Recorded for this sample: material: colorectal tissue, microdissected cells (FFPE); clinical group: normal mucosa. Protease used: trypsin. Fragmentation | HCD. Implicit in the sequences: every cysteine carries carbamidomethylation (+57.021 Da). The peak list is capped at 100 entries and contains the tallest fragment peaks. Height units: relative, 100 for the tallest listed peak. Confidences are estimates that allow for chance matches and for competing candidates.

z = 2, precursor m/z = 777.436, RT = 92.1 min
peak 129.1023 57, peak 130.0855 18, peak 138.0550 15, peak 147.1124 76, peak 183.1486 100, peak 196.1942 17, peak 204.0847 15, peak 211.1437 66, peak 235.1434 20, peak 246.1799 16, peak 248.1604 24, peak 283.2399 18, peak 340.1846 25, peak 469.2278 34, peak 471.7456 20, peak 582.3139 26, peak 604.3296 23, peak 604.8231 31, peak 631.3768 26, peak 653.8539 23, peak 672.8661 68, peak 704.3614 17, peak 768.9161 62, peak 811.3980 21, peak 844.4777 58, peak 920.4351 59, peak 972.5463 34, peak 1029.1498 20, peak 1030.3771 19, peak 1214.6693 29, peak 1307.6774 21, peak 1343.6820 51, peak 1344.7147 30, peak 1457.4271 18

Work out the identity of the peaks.
147.1124 y1 +K, 248.1604 y2 +T, 631.3768 y5 +QRV, 972.5463 y8 +QNV, 1214.6693 y10 +EL, 211.1437 b2 +PI, 340.1846 b3 +E, 469.2278 b4 +E, 582.3139 b5 +L, 604.3296 b10²⁺, 653.8539 b11²⁺ +V, 129.1023 y1-H2O, 130.0855 y1-NH3, 183.1486 a2, 768.9161 prec-NH3²⁺

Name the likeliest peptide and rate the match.
PIEELQNVQRVTK
Estimated confidence: 0.99